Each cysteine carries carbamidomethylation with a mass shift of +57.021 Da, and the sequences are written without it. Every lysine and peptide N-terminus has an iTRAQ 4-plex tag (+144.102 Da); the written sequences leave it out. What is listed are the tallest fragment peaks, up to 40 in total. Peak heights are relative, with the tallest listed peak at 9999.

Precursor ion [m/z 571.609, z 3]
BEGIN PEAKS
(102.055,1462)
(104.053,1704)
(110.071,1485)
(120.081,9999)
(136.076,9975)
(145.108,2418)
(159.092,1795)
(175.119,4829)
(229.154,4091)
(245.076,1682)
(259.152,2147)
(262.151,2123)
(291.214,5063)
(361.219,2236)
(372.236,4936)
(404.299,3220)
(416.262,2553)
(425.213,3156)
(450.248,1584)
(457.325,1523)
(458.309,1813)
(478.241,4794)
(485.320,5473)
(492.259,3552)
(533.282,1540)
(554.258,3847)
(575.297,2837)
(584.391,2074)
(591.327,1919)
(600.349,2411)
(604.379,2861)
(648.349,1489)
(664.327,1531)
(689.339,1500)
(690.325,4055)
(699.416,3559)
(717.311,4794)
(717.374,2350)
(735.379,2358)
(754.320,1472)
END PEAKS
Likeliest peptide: NILVDEMDM(+15.99)MVSR
ID confidence: moderate
Runners-up: NILVDEM(+15.99)DMMVSR (very weak); NILVDEMDMM(+15.99)VSR (very weak)
Protein match: IQ domain-containing protein N (Iqcn, A0A1D5RMD1) | Protein positions: 73-85 | Protein's organism: Mus musculus | Measured neutral mass: 1711.805 Da
Marked peaks (top candidate):
| m/z | ion |
|---|---|
| 102.055 | immonium E |
| 104.053 | immonium M |
| 145.108 | intact tag |
| 175.119 | y1 |
| 259.152 | b1 |
| 262.151 | y2 |
| 361.219 | y3 |
| 372.236 | b2 |
| 457.325 | a3 |
| 485.320 | b3 |
| 492.259 | y4 |
| 575.297 | y5-CH4SO |
| 584.391 | b4 |
| 690.325 | y6-CH4SO |
| 699.416 | b5 |
| 754.320 | y6 |

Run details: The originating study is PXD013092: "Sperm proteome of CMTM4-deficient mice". Biological source: Mus musculus. Conditions of this sample: material: sperm; itraq mix: Cmtm4 knockout and wild type. The digestion used trypsin. Acquisition was done on Q Exactive.